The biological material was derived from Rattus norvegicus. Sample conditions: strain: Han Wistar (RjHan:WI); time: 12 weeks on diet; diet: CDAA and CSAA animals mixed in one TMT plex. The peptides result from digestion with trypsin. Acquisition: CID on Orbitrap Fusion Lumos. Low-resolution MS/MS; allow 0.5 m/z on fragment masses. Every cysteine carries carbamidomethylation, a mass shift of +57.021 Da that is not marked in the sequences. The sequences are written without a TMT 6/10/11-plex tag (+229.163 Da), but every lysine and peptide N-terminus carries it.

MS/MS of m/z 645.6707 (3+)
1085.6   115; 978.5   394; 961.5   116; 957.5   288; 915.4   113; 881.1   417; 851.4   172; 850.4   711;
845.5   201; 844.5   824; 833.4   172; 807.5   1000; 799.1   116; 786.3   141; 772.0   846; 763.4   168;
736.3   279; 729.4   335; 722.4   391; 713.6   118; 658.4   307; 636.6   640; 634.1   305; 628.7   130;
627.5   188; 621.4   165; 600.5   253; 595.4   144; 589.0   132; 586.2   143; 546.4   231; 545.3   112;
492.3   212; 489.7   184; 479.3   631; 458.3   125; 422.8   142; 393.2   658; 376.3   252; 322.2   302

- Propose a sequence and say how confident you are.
  1. EVSLADLQNDEVAFR	0.99

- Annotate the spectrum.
  807.5 -> b(13)²⁺; 772.0 -> b(12)²⁺; 844.5 -> b(6); 850.4 -> y(7); 393.2 -> y(3); 479.3 -> b(7)²⁺; 881.1 -> b(14)²⁺; 978.5 -> y(8); 722.4 -> b(11)²⁺; 729.4 -> b(5); 658.4 -> b(4); 322.2 -> y(2); 957.5 -> b(7); 736.3 -> y(6); 600.5 -> b(9)²⁺; 376.3 -> y(3)-NH3; 546.4 -> y(9)²⁺; 492.3 -> y(4); 845.5 -> b(6) 13C; 489.7 -> y(8)²⁺; 851.4 -> y(7) 13C; 833.4 -> y(7)-NH3; 621.4 -> y(5); 422.8 -> b(6)²⁺; 458.3 -> b(2); 961.5 -> y(8)-NH3; 1085.6 -> b(8); 545.3 -> b(3)

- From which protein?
  Small ribosomal subunit protein eS1 (Rps3a, P49242), residues 68 to 82 (other genes whose proteins hold it: 2).